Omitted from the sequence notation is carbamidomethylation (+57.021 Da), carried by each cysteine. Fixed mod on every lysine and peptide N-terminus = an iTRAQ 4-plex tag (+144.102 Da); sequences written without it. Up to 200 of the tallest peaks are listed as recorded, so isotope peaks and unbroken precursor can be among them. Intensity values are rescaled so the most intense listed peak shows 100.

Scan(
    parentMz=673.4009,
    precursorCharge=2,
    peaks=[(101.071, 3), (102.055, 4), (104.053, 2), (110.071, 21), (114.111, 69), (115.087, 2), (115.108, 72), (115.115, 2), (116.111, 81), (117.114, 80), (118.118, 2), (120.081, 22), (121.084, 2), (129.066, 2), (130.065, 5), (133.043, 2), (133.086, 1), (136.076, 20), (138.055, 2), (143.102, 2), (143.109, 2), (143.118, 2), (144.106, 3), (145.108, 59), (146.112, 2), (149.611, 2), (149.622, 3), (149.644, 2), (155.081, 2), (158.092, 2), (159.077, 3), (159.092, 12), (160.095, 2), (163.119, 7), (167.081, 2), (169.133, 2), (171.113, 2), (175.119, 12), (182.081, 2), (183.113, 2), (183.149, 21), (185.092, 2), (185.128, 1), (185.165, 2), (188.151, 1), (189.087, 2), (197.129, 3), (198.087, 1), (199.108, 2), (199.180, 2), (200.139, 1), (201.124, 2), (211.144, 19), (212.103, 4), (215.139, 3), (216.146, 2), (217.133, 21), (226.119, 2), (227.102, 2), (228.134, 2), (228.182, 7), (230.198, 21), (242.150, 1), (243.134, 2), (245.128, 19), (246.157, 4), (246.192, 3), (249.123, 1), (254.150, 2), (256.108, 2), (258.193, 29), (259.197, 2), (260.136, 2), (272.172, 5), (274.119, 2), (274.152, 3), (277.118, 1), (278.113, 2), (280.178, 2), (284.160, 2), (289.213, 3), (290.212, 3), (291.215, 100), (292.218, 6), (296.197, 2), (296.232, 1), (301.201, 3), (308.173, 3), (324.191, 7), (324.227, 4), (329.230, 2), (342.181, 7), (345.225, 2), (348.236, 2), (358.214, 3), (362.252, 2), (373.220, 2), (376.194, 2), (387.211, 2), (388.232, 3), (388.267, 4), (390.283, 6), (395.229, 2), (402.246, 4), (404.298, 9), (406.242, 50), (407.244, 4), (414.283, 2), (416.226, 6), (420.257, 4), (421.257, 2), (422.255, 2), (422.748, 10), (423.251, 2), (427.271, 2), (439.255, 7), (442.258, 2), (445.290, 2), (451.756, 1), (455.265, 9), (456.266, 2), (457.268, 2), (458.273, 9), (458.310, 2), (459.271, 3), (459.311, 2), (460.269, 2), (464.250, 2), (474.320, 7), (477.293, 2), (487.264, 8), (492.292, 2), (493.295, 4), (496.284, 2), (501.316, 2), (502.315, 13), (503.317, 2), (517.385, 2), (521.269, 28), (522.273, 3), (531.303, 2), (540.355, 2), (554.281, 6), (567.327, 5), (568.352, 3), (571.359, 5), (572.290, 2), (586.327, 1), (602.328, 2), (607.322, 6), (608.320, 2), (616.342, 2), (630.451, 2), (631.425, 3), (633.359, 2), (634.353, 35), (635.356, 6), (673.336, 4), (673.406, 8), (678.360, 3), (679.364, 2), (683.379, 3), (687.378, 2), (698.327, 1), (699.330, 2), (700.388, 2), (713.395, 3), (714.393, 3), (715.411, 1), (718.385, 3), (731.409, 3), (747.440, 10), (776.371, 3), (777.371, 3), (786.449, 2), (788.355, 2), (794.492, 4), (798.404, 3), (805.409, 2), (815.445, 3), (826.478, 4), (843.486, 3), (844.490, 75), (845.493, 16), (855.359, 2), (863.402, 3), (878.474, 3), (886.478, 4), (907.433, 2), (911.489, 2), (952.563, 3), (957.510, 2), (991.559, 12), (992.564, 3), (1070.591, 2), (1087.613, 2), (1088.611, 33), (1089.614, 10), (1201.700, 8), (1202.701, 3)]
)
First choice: LPFPIIDDK
Assignment confidence: confident, 99%
Other contenders: n/a
Elemental formula: C59[13C]6H104N12[15N]2O16
Monoisotopic mass: 1344.7897 Da
Error: -1.8 ppm
Explained intensity: 69%
Backbone bonds with an ion: 8 of 8
Residues the ladder does not order: none
What each peak is:
114.111,tag reporter
115.108,tag reporter
115.115,tag reporter
116.111,tag reporter
117.114,tag reporter
118.118,tag reporter isotope
120.081,imm F
121.084,imm F isotope
145.108,cleaved tag
146.112,cleaved tag isotope
183.149,int PI-CO
211.144,int PI
217.133,int PF-CO
230.198,a1+
245.128,int PF
258.193,b1+
259.197,b1+ isotope
291.215,y1+
292.218,y1+ isotope
324.227,int PII
342.181,int PFP
358.214,int FPI
388.232,y2-H2O+
406.242,y2+
407.244,y2+ isotope
422.748,y6++
423.251,y6++ isotope
439.255,int PIID
455.265,int PFPI
456.266,int PFPI isotope
474.320,a3+
496.284,y7++
502.315,b3+
503.317,b3+ isotope
521.269,y3+
522.273,y3+ isotope
554.281,int PIIDD
568.352,int PFPII
616.342,y4-H2O+
634.353,y4+
635.356,y4+ isotope
673.406,prec++
683.379,int PFPIID
747.440,y5+
826.478,y6-H2O+
844.490,y6+
845.493,y6+ isotope
991.559,y7+
992.564,y7+ isotope
1070.591,y8-H2O+
1088.611,y8+
1089.614,y8+ isotope

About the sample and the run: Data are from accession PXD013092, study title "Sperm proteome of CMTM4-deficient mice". Sample source (organism): Mus musculus. Sample details: material: sperm; itraq mix: Cmtm4 knockout and wild type. The protease used was trypsin. Which instrument? Q Exactive.